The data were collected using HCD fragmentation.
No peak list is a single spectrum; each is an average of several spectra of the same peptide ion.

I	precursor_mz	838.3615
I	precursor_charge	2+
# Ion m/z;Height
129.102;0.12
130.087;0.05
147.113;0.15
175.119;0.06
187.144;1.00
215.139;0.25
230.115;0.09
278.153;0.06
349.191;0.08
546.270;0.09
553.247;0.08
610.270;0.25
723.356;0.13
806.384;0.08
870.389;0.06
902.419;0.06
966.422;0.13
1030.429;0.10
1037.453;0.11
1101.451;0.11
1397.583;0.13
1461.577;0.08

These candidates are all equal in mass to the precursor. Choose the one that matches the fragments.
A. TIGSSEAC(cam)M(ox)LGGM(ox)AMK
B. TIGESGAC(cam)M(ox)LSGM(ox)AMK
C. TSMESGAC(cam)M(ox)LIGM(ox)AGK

Result: A, TIGSSEAC(cam)M(ox)LGGM(ox)AMK. Number of matched b and y ions: 11 for A, 6 for B and 1 for C.

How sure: probable, 95%
Fragment ions: {"129.10": "y1-18", "130.09": "y1-17", "147.11": "y1", "187.14": "a2", "215.14": "b2", "278.15": "y2", "349.19": "y3", "546.27": "y6-64", "553.25": "y5", "610.27": "y6", "723.36": "y7", "806.38": "y8-64", "870.39": "y8", "966.42": "y9-64", "1030.43": "y9", "1037.45": "y10-64", "1101.45": "y10", "1397.58": "y14-64", "1461.58": "y14"}